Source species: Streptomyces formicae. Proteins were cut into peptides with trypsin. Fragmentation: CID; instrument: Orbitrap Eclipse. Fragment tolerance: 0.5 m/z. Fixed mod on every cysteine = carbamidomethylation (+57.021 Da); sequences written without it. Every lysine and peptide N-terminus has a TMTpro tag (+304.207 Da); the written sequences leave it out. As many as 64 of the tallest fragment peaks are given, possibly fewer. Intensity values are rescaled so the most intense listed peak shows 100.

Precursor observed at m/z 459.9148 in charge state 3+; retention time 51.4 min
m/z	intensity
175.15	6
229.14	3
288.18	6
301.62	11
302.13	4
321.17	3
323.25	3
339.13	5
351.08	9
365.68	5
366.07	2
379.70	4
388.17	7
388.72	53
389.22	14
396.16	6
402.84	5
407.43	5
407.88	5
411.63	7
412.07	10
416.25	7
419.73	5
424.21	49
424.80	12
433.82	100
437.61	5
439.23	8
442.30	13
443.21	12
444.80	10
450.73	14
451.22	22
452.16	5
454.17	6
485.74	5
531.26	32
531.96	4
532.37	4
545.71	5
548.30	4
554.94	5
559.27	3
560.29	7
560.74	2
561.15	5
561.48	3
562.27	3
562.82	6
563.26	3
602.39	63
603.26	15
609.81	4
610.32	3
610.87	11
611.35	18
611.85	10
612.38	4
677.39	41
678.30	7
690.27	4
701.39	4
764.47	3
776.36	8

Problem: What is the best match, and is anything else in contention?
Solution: GADEVADQLR, 0.99

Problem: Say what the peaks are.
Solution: y1 175.15, y2 288.18, y5²⁺ 301.62, y6²⁺ 351.08, b5²⁺ 388.72, b6²⁺ 424.21, y4 531.26, b3 548.30, y5 or b9²⁺ 602.39, b4 677.39, b4 iso1 678.30, y6 701.39, b5 776.36

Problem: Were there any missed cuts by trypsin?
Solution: Zero.